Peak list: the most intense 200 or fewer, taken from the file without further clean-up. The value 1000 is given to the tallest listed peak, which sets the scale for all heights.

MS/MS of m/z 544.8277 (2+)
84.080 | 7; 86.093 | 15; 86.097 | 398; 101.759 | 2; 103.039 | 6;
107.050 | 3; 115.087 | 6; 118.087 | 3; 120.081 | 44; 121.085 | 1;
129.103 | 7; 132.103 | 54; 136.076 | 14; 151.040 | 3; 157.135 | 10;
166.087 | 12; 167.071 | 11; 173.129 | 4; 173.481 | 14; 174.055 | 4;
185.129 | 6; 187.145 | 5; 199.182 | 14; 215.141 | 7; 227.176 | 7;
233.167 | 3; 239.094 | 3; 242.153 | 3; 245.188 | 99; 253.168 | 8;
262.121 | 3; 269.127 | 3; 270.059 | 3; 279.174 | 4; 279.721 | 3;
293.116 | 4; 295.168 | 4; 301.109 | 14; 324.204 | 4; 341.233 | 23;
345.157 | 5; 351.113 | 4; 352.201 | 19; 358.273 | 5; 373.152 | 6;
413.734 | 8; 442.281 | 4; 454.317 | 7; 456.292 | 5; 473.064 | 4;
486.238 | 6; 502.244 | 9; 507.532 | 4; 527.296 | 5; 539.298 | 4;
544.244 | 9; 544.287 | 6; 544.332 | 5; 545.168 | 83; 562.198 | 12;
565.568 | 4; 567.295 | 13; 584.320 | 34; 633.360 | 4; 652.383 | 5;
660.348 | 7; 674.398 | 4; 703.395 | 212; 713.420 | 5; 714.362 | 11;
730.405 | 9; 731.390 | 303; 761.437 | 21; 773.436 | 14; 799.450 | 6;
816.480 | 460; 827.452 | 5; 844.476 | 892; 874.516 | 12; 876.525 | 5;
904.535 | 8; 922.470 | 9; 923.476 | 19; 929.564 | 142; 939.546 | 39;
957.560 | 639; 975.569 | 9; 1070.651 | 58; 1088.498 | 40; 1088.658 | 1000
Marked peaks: p = 1088.66, b8 = 844.48, b9 = 957.56, a8 = 816.48, L/I immonium = 86.10, b7 = 731.39, a7 = 703.40, a9 = 929.56, y2 = 245.19, y1 = 132.10, F immonium = 120.08, b9-H2O = 939.55, b6 = 584.32, b3 = 341.23, b6-NH3 = 567.30, b7-NH3 = 714.36, a2 = 157.14, b8-H2O²⁺ = 413.73, y8 = 904.54, y2-H2O = 227.18, b2 = 185.13, y3 = 358.27, b5 = 527.30, b8-NH3 = 827.45, b3-NH3 = 324.20, internal GGF = 262.12, F immonium isotope = 121.09
Sequence: ALREGGFLLL (confident)
Modifications: none | Intensity explained: 88% | Backbone bonds with an ion: 7 of 9 | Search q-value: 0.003 | Organism: Homo sapiens | Order not shown by the fragments: A1-L2, E4-G5

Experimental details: The sample was sourced from Homo sapiens. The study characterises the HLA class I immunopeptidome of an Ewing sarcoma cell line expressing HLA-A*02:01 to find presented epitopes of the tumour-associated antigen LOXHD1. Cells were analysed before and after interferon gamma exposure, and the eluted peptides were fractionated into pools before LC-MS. Conditions of this sample: run type: fraction series; strain: SK-N-MC expressing HLA-A*02:01; material: cells; health: Ewing sarcoma; treatment: untreated; extract: HLA class I peptides (bb7.2 immunoprecipitation); fraction: 10. Enzyme: none (no digestion step). Instrument | Orbitrap Fusion.